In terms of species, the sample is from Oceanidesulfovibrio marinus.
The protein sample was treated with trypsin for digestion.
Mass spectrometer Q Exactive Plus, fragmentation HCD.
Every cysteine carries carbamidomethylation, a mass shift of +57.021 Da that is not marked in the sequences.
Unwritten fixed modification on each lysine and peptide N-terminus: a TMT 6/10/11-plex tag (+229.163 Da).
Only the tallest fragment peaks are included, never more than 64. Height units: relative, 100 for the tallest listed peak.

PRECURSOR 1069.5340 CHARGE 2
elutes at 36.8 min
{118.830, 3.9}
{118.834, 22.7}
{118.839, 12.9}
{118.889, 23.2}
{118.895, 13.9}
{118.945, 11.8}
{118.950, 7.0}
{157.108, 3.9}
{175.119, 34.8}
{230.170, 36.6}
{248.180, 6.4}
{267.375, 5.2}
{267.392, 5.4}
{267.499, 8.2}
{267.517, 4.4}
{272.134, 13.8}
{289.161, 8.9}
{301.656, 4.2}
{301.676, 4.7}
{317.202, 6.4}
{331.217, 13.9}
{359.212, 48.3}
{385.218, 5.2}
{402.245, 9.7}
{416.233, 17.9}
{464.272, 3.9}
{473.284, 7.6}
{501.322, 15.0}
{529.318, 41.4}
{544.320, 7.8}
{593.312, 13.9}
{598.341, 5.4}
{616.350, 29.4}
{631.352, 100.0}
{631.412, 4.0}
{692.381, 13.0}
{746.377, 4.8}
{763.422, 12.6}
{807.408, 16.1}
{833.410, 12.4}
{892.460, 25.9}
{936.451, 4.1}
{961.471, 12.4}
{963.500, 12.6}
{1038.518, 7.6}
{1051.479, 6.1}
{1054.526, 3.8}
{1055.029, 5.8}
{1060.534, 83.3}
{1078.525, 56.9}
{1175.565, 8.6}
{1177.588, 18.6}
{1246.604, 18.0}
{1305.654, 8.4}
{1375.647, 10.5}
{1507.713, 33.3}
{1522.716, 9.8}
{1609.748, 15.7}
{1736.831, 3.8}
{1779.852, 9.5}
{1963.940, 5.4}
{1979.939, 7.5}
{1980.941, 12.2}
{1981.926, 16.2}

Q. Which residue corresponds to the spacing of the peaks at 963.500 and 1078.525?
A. The match is aspartate (D): gap 115.025, residue mass 115.027.

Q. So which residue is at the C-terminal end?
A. The residue is arginine (R).

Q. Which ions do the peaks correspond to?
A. 175.119 = y1, 289.161 = y2, 402.245 = y3, 473.284 = y4, 544.320 = y5, 631.352 = y6, 746.377 = y7, 833.410 = y8, 961.471 = y9, 1060.534 = y10, 1175.565 = y11, 1246.604 = y12, 1375.647 = y13, 1522.716 = y14, 1609.748 = y15, 1779.852 = y17, 359.212 = b1, 416.233 = b2, 529.318 = b3, 616.350 = b4, 763.422 = b5, 892.460 = b6, 963.500 = b7, 1078.525 = b8, 1177.588 = b9, 1305.654 = b10, 1507.713 = b12, 1736.831 = b15, 1963.940 = b17, 157.108 = y1-H2O, 272.134 = y2-NH3, 385.218 = y3-NH3, 598.341 = b4-H2O, 331.217 = a1, 501.322 = a3, 230.170 = whole tag

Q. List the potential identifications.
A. EGLSFEADVQSDSAALNR (99%)

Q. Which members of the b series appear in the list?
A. b1, b2, b3, b4, b5, b6, b7, b8, b9, b10, b12, b15 and b17.